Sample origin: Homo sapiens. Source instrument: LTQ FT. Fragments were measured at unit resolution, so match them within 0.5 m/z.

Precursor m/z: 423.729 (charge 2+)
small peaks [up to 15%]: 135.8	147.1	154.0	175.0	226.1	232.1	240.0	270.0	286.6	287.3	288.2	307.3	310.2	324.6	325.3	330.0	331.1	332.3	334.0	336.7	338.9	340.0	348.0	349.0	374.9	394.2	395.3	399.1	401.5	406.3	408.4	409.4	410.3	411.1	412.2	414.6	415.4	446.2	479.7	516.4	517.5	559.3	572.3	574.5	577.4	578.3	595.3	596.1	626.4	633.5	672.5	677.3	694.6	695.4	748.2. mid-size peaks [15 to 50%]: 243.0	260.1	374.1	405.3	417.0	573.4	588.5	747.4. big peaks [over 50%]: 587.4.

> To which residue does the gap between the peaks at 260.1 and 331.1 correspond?
Gap 71.0: alanine (A), residue mass 71.0.

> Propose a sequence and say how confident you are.
VC[+57.0215]ADLIR
ID confidence: highly likely, 90%
Next best: C[+57.0215]VAQAGLK (less likely, 10%)

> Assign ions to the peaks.
175.0	y1
260.1	b2
331.1	b3
374.1	y6 2+
401.5	y3
414.6	prec-H2O 2+
446.2	b4
516.4	y4
517.5	y4 iso1
559.3	b5
587.4	y5
588.5	y5 iso1
672.5	b6
747.4	y6
748.2	y6 iso1